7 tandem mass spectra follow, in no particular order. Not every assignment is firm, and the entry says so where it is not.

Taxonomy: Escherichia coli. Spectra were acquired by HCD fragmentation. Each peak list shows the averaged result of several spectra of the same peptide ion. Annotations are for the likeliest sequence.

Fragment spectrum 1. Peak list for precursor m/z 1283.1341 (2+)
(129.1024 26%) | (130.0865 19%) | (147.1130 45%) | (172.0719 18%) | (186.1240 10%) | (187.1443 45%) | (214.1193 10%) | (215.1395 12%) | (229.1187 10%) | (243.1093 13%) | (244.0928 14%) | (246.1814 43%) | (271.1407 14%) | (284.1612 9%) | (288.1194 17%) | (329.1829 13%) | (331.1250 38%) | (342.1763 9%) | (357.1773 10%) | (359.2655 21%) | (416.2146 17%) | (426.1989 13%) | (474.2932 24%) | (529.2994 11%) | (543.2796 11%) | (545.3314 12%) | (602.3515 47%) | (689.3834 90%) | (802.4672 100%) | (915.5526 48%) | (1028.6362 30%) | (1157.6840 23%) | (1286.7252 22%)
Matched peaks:
mz,ion
129.1024,y1-H2O
130.0865,y1-NH3
147.1130,y1
172.0719,GN internal
186.1240,NV-CO internal
187.1443,a2
214.1193,NV internal
215.1395,b2
229.1187,DI internal
243.1093,AGN internal
244.0928,GAD internal
246.1814,y2
271.1407,GNV internal
288.1194,TGE internal
329.1829,LSGA internal
331.1250,SGAD internal
342.1763,AGNV internal
357.1773,GADI internal
359.2655,y3
474.2932,y4
545.3314,y5
602.3515,y6
689.3834,y7
802.4672,y8
915.5526,y9
1028.6362,y10
1157.6840,y11
1286.7252,y12
Call: TICAGNVVTGEMCEELILSGADIVK
Confidence: 99%
Other candidates: none
PTMs: none; Backbone bonds with an ion: 13 of 24; Protein's organism: Escherichia coli

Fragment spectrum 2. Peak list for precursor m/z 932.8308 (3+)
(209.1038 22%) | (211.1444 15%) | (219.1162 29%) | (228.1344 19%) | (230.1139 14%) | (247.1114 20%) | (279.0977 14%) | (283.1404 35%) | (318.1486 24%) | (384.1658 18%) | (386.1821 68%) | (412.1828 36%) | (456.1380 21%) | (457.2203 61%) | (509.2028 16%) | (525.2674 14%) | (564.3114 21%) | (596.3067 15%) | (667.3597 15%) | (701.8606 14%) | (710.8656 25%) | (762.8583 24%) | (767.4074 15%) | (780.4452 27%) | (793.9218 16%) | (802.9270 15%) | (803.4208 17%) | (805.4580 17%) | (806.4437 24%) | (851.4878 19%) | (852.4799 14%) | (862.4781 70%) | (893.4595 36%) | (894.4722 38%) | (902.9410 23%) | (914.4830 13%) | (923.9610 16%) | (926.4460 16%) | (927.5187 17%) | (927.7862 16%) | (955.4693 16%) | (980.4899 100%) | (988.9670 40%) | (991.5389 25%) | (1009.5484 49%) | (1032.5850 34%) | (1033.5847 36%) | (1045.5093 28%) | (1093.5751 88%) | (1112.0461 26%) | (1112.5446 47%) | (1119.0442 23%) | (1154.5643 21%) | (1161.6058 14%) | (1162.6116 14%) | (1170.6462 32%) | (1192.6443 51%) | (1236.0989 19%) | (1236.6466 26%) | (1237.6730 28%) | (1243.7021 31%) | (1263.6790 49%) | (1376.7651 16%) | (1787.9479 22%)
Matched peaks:
mz,ion
209.1038,HA internal
211.1444,PL internal
230.1139,AGT internal
283.1404,PGQ internal
386.1821,b3
412.1828,PGQE internal
457.2203,b4
525.2674,PGQEL internal
596.3067,PGQELA internal
667.3597,b6
701.8606,b14-H2O²⁺
710.8656,b14²⁺
767.4074,b15²⁺
780.4452,b7
793.9218,b16-H2O²⁺
802.9270,b16²⁺
803.4208,b16²⁺ iso1
851.4878,b8
852.4799,b8 iso1
893.4595,y8
894.4722,y17²⁺
980.4899,y9
991.5389,b10-H2O
1009.5484,b10
1093.5751,y10
1170.6462,y23²⁺
1192.6443,y11
1263.6790,y12
1376.7651,y13
1787.9479,y17
Call: TFHAPLIAGTPGQELAVISSSDETKVK
Confidence: 99%
Other candidates: none
PTMs: none; Backbone bonds with an ion: 12 of 26; Protein's organism: Escherichia coli

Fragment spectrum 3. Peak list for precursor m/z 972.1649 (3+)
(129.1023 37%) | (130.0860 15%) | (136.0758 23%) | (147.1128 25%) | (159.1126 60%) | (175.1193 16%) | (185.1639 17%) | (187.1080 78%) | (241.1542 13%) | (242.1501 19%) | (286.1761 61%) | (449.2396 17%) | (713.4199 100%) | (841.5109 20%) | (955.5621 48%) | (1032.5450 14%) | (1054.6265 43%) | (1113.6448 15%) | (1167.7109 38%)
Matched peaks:
mz,ion
129.1023,y1-H2O
130.0860,y1-NH3
136.0758,imm Y
147.1128,y1
159.1126,a2
187.1080,b2
286.1761,b3
449.2396,b4
713.4199,y6
841.5109,y7
955.5621,y8
1032.5450,y19²⁺
1054.6265,y9
1167.7109,y10
Call: SVVYIC(cam)EHNTN(deam)GAMGIIVNKPLENLK
Confidence: 70%
Other candidates: SVVYIC(cam)EHN(deam)TNGAMGIIVNKPLENLK [15%]
The doubt is over which residue is modified.
Protein's organism: Escherichia coli

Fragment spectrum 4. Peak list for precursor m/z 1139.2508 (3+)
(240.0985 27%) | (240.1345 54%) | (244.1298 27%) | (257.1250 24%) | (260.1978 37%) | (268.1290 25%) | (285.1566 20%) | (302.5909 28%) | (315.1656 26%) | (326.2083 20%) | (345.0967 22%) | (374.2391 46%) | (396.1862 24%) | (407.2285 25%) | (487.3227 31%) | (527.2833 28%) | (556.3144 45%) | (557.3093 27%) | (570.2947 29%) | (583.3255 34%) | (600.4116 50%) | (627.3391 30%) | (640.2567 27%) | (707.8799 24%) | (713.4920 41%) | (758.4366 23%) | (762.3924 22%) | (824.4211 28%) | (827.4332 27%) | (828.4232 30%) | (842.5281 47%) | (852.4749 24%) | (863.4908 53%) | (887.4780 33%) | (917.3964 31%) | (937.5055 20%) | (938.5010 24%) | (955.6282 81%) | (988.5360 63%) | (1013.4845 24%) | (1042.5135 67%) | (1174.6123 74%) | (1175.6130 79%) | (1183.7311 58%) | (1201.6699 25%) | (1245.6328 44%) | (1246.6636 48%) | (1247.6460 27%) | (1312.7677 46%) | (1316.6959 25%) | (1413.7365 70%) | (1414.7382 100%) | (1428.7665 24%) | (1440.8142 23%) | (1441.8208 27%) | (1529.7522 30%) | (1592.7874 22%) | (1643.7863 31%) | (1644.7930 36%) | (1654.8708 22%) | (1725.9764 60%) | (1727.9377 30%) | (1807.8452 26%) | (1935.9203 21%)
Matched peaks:
mz,ion
240.1345,PAA internal
260.1978,y2
315.1656,b3
556.3144,b5
557.3093,b5 iso1
627.3391,b6
758.4366,y6
824.4211,b8-H2O
887.4780,y7
937.5055,b9-H2O
938.5010,b9-NH3
988.5360,y8
1174.6123,y9
1175.6130,y9 iso1
1245.6328,y10
1316.6959,y11
1413.7365,y12
1414.7382,y12 iso1
1643.7863,y14
1644.7930,y14 iso1
Call: SVQQLANTIVNSLIQYDDPAAWTEQEQLLK
Confidence: 90%
Other candidates: none
PTMs: none; Backbone bonds with an ion: 12 of 29; Protein's organism: Escherichia coli

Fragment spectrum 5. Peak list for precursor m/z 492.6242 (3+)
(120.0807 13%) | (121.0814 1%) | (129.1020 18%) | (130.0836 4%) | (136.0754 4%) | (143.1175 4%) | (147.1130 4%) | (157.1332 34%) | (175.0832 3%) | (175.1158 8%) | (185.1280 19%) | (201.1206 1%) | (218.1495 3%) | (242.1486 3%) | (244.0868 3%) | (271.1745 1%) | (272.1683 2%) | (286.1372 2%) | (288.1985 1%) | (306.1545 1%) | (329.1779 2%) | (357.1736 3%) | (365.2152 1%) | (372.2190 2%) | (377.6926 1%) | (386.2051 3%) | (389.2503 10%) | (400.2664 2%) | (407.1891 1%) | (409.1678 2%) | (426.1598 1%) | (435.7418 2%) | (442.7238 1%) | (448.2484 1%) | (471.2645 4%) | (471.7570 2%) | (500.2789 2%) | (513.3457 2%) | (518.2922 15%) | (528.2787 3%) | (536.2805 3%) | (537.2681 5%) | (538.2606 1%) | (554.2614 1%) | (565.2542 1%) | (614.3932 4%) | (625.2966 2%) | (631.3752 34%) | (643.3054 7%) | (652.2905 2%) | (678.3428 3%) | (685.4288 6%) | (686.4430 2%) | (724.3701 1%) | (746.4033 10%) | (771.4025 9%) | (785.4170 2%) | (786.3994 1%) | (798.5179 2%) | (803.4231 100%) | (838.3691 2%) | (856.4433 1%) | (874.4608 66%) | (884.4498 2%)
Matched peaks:
mz,ion
120.0807,imm F
121.0814,imm F iso1
175.1158,y1
272.1683,y2
286.1372,b3-NH3
400.2664,y3
513.3457,y4
537.2681,a5
565.2542,b5
614.3932,y5
678.3428,b6
685.4288,y6
686.4430,y6 iso1
798.5179,y7
Call: SSKDFLIATLKPR
Confidence: 90%
Other candidates: none
PTMs: none; Backbone bonds with an ion: 8 of 12; Protein's organism: Escherichia coli

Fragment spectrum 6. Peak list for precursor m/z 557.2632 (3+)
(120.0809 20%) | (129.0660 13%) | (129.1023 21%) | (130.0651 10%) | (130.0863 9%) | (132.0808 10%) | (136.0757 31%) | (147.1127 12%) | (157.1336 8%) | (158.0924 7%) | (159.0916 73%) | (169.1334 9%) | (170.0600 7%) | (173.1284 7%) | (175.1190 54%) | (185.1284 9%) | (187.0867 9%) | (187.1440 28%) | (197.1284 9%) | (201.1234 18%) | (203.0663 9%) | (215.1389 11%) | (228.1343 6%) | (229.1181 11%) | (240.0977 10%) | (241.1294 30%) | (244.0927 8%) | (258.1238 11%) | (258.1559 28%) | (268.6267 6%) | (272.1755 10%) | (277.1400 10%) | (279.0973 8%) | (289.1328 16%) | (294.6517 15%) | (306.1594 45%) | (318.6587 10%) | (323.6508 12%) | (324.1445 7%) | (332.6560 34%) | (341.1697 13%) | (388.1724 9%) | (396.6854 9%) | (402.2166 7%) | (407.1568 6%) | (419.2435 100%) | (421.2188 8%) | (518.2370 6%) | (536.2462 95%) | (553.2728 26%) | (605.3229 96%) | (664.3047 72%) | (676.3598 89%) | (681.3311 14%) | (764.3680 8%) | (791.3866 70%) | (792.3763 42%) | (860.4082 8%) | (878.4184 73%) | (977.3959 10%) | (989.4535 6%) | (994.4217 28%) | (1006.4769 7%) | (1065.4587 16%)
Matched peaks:
mz,ion
136.0757,imm Y
158.0924,y1-NH3
159.0916,imm W
175.1190,y1
203.0663,SD internal
241.1294,b2-NH3
244.0927,DQ internal
258.1238,AW internal
258.1559,b2
268.6267,b4²⁺
279.0973,YD internal
289.1328,y2-NH3
294.6517,y4-NH3²⁺
306.1594,y2
323.6508,b5-H2O²⁺
324.1445,b5-NH3²⁺
332.6560,b5²⁺
388.1724,b6-NH3²⁺
396.6854,b6²⁺
402.2166,y3-NH3
407.1568,YDQ internal
419.2435,y3
421.2188,b3
518.2370,b4-H2O
536.2462,b4
605.3229,y4
664.3047,b5
676.3598,y5
791.3866,y6
792.3763,y6 iso1
860.4082,y7-H2O
878.4184,y7
977.3959,b8-NH3
989.4535,y8-NH3
994.4217,b8
1006.4769,y8
1065.4587,b9
Call: TRYDQQSDAWIMR
Confidence: 99%
Other candidates: none
PTMs: none; Backbone bonds with an ion: 11 of 12; Protein's organism: Escherichia coli

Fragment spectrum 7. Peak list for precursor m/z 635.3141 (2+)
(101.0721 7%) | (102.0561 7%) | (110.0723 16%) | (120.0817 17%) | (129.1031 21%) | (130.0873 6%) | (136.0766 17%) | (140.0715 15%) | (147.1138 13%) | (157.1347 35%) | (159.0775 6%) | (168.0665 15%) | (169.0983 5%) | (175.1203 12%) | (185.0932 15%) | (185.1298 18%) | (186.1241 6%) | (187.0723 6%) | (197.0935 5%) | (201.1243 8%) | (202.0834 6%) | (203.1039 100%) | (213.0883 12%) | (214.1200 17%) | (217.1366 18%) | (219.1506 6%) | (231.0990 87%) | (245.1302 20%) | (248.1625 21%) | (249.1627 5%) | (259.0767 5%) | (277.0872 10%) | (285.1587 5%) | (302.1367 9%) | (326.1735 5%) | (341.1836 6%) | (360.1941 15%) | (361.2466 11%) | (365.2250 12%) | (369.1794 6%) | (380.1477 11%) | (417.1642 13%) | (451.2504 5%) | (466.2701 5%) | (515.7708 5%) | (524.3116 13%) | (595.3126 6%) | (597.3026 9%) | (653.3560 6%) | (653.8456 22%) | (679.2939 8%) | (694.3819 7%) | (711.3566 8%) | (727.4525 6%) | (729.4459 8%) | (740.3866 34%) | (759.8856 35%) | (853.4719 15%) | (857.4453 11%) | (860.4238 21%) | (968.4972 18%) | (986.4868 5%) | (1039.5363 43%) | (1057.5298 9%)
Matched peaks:
mz,ion
102.0561,imm E
129.1031,y1-H2O
130.0873,y1-NH3
136.0766,imm Y
147.1138,y1
159.0775,AD-CO internal
187.0723,AD internal
201.1243,IS internal
203.1039,a2
213.0883,b2-H2O
231.0990,b2
248.1625,y2
249.1627,y2 iso1
302.1367,b3
361.2466,y3
380.1477,SEY internal
417.1642,b4
524.3116,y4
653.3560,y5
740.3866,y6
853.4719,y7
968.4972,y8
1039.5363,y9
Call: TEADISEYITK
Confidence: 99%
Other candidates: none
PTMs: none; Backbone bonds with an ion: 9 of 10